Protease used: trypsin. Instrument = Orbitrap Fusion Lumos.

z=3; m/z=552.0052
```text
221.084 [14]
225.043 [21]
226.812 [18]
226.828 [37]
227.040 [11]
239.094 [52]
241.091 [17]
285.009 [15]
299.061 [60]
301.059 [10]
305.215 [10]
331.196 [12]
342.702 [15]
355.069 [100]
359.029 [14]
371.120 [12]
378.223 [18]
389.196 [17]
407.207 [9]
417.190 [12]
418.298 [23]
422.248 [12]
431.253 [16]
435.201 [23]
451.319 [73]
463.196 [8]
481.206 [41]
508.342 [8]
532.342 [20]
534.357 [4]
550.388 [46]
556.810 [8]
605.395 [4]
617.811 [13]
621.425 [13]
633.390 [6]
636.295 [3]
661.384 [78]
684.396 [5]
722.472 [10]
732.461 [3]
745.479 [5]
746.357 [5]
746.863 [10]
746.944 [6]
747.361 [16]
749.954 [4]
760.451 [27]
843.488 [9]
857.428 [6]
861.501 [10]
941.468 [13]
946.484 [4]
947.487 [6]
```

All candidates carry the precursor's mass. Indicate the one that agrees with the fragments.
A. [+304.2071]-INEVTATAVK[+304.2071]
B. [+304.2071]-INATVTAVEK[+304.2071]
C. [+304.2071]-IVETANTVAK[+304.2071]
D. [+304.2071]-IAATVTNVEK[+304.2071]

Answer: A, [+304.2071]-INEVTATAVK[+304.2071]. Matching b and y ions: 9 for A, 3 for B, 4 for C and 2 for D.

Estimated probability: 99%
Fragment ions:
661.384  b(3)
451.319  y(1)
550.388  y(2)
760.451  b(4)
418.298  b(1)
532.342  b(2)
621.425  y(3)
722.472  y(4)
861.501  b(5)
305.215  cleaved tag
843.488  b(5)-H2O
633.390  a(3)
732.461  a(4)